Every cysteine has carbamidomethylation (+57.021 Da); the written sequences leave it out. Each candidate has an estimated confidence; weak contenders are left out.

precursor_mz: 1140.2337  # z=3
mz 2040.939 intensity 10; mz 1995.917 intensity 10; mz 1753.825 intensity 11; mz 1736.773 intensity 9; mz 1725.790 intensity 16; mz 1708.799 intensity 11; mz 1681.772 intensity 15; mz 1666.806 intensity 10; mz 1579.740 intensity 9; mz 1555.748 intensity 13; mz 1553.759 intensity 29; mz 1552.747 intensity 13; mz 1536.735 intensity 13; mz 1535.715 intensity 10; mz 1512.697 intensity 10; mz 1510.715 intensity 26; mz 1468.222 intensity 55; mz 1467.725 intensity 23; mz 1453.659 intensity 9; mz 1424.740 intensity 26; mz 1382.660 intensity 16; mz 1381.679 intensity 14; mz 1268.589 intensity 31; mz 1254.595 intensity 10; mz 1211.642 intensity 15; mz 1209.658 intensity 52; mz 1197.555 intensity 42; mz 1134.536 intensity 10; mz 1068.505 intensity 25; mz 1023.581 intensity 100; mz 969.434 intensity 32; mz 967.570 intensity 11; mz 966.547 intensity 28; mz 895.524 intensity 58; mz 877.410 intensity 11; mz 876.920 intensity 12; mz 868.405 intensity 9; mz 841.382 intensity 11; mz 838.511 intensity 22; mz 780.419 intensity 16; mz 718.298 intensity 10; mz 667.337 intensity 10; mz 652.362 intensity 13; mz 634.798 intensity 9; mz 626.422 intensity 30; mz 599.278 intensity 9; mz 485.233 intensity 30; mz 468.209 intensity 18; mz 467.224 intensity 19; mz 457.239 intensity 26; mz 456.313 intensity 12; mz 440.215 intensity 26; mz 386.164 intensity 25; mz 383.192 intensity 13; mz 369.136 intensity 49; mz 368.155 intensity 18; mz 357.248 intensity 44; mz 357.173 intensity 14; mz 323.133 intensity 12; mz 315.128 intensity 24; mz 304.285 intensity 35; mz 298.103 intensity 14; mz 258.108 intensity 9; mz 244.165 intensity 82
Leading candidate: QGEAVPGVERDWEVEALESQWGAGPDGLVLPK [0.99]
Calculated mass: 3417.6841 Da
Share of listed intensity explained: 67%
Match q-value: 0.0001
Organism: Toxoplasma gondii
Measured neutral mass: 3417.679 Da
Assignments:
y2 244.165
internal GEA 258.108
b3-NH3 298.103
b3 315.128
internal GEAV 357.173
y3 357.248
b4-H2O 368.155
b4-NH3 369.136
internal PGVE 383.192
b4 386.164
y4 456.313
a5 457.239
b5-H2O 467.224
b5-NH3 468.209
b5 485.233
y6 626.422
y8 838.511
b15++ 841.382
b16-NH3++ 868.405
b16++ 876.920
y9 895.524
y10 966.547
y11 1023.581
precursor-NH3+++ 1134.536
y12 1209.658
y25-H2O++ 1381.679
y14 1424.740
b13 1453.659
y27++ 1467.725
y27++ 13C 1468.222
b14-NH3 1535.715
y15-NH3 1536.735
b14 1552.747
y15 1553.759
b30-NH3++ 1579.740
b15 1681.772

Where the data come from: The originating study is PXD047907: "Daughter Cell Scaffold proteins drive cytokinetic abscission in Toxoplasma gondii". The sample was sourced from Toxoplasma gondii GT1. Experimental condition: material: tachyzoites. The proteins underwent trypsin digestion. Instrument: Q Exactive.